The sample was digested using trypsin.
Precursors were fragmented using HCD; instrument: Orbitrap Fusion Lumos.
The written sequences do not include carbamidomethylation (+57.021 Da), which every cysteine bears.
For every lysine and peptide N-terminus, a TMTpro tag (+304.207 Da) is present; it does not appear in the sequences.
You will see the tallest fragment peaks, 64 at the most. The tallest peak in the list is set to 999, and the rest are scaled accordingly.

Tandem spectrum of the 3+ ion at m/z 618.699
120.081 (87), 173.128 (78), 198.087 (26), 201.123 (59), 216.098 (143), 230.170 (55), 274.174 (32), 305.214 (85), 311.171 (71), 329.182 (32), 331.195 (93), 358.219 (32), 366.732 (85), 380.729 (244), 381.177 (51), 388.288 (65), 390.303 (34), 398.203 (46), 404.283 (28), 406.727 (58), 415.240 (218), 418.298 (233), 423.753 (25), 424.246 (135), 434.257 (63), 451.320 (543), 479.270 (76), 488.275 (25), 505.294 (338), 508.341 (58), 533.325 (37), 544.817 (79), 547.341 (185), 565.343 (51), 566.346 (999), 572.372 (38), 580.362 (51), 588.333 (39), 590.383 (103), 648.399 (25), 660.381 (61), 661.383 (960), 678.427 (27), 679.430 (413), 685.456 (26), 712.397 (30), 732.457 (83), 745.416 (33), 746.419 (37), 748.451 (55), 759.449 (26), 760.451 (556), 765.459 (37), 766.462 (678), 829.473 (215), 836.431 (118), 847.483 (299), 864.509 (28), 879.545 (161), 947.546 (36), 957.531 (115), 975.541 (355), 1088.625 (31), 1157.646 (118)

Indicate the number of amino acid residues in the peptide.
Its length is 11 residues.

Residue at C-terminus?
K (lysine).

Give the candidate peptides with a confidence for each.
LENVSQLSLDK
Probability correct: 99%

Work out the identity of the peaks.
y1+ (451.320), y2+ (566.346), y3+ (679.430), y4+ (766.462), y5+ (879.545), b1+ (418.298), b2+ (547.341), b3+ (661.383), b4+ (760.451), b5+ (847.483), b6+ (975.541), b7+ (1088.625), y4-H2O+ (748.451), b5-H2O+ (829.473), b6-H2O+ (957.531), b8-H2O+ (1157.646), a1+ (390.303), a4+ (732.457), a6+ (947.546), LS-CO internal (173.128), SQ-H2O internal (198.087), LS internal (201.123), SQ internal (216.098), SQL-H2O internal (311.171), SQL internal (329.182), whole tag (305.214)